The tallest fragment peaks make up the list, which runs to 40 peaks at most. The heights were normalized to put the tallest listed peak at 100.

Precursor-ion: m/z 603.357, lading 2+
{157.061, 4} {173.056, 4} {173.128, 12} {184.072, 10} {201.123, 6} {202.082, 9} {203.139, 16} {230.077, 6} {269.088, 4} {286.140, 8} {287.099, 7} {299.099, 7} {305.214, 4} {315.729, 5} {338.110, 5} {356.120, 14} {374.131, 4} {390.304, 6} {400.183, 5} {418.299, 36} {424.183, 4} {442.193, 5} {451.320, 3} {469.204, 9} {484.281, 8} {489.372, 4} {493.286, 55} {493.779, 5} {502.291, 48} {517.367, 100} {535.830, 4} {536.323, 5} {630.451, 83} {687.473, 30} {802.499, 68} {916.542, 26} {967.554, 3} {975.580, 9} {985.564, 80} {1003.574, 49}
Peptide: (tmtpro)-LVLGDNSLA (confidence 0.99)
Molecular formula: C47[13C]7H93N11[15N]2O17 | Calculated monoisotopic mass: 1204.6988 Da | Source protein: Aspartate aminotransferase, cytoplasmic (Got1, P05201) | Location: 87-95 | Protein's organism: Mus musculus | Observed mass: 1204.699 Da | Cleavage: one end was not made by the enzyme | Order not shown by the fragments: L8-A9
Matched peaks:
{157.061, 4}(n/a) {173.056, 4}(internal GD) {173.128, 12}(internal SL-CO) {184.072, 10}(internal NS-H2O) {201.123, 6}(internal SL) {202.082, 9}(internal NS) {203.139, 16}(y2) {230.077, 6}(internal DN) {269.088, 4}(n/a) {286.140, 8}(internal LGD) {287.099, 7}(internal GDN) {299.099, 7}(n/a) {305.214, 4}(cleaved tag) {315.729, 5}(n/a) {338.110, 5}(n/a) {356.120, 14}(n/a) {374.131, 4}(internal GDNS) {390.304, 6}(a1) {400.183, 5}(internal LGDN) {418.299, 36}(b1) {424.183, 4}(n/a) {442.193, 5}(n/a) {451.320, 3}(n/a) {469.204, 9}(n/a) {484.281, 8}(n/a) {489.372, 4}(a2) {493.286, 55}(n/a) {493.779, 5}(n/a) {502.291, 48}(n/a) {517.367, 100}(b2) {535.830, 4}(n/a) {536.323, 5}(n/a) {630.451, 83}(b3) {687.473, 30}(b4) {802.499, 68}(b5) {916.542, 26}(b6) {967.554, 3}(n/a) {975.580, 9}(a7) {985.564, 80}(b7-H2O) {1003.574, 49}(b7)

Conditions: Organism: Mus musculus. Experimental condition: extract: streptavidin-enriched biotinylated proteins; fraction: fraction 5. Digestion: trypsin. The fragmentation method was HCD.